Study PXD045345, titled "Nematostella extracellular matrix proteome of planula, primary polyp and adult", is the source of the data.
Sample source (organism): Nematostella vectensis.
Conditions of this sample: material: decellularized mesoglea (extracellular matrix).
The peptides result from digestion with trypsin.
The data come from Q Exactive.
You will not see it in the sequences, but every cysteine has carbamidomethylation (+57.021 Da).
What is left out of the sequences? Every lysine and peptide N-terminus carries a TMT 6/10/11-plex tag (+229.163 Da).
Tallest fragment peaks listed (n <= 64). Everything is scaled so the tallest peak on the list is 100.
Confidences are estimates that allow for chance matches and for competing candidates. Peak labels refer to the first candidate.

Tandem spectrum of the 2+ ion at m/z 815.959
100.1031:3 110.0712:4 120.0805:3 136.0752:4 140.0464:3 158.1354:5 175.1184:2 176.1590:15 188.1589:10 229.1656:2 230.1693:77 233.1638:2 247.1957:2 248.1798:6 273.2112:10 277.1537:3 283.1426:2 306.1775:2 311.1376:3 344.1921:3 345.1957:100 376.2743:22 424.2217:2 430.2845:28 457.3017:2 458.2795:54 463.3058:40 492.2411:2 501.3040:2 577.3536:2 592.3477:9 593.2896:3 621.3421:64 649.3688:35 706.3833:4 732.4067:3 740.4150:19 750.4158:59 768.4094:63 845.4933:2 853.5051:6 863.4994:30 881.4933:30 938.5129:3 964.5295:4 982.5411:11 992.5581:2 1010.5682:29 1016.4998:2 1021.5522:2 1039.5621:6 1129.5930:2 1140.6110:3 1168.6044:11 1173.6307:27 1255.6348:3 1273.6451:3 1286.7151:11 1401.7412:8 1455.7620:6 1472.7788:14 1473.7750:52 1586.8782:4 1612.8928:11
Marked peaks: 376.2743 y1+, 463.3058 y2+, 592.3477 y3+, 649.3688 y4+, 750.4158 y5+, 863.4994 y6+, 1010.5682 y7+, 1173.6307 y8+, 1286.7151 y9+, 345.1957 b1+, 458.2795 b2+, 621.3421 b3+, 768.4094 b4+, 881.4933 b5+, 982.5411 b6+, 1039.5621 b7+, 1168.6044 b8+, 1255.6348 b9+, 732.4067 y5-H2O+, 845.4933 y6-H2O+, 992.5581 y7-H2O+, 964.5295 b6-H2O+, 1021.5522 b7-H2O+, 430.2845 a2+, 740.4150 a4+, 1140.6110 a8+, 277.1537 internal-IY, 283.1426 internal-YF-CO, 311.1376 internal-YF, 424.2217 internal-IYF, 120.0805 imm F, 136.0752 imm Y, 230.1693 whole tag
Plausible peptides: {"DIYFITGESK": 0.99}
Modifications: only the fixed ones
Elemental formula: C70[13C]8H121N13[15N]2O22
Monoisotopic mass: 1629.9020 Da
Bond coverage: 9 of 9
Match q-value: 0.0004
Neutral mass: 1629.903 Da
Order taken from the database: none